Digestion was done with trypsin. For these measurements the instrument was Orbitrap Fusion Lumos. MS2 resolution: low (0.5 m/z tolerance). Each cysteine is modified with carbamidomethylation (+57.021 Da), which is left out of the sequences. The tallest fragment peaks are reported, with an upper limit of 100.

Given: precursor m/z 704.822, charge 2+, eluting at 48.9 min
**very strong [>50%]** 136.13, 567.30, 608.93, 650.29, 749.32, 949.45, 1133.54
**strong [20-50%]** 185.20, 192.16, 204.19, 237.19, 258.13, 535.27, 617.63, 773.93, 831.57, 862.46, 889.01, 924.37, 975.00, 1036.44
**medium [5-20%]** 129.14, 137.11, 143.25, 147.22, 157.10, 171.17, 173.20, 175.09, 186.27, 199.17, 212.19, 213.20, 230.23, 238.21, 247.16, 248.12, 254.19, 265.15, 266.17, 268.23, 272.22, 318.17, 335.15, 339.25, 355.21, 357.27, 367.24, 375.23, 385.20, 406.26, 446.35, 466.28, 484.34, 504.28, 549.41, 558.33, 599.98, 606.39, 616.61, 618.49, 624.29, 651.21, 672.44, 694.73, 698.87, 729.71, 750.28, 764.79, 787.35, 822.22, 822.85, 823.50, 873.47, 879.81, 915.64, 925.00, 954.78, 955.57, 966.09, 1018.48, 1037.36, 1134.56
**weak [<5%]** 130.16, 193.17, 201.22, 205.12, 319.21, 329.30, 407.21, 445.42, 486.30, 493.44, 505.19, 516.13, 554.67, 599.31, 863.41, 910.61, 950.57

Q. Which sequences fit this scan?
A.
1. SSTPSSIVDEACR - 99%

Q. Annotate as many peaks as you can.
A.
335.15  y2
406.26  y3
535.27  y4
650.29  y5
749.32  y6
375.23  y6++
862.46  y7
949.45  y8
1036.44  y9
1133.54  y10
567.30  y10++
318.17  y2-NH3
1018.48  y9-H2O
258.13  b3-H2O
355.21  b4-H2O
147.22  a2
157.10  b2-H2O or y1-H2O
175.09  b2 or y1
407.21  y3 M+1
651.21  y5 M+1
750.28  y6 M+1
863.41  y7 M+1
950.57  y8 M+1
1037.36  y9 M+1
1134.56  y10 M+1

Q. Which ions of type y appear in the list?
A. y2, y3, y4, y5, y6, y7, y8, y9 and y10.

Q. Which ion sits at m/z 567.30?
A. Ion: y10++. m/z: 567.30. Corresponds to the last 10 residues (PSSIVDEACR), charge 2+.

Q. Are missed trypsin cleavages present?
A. Missed cleavages: none.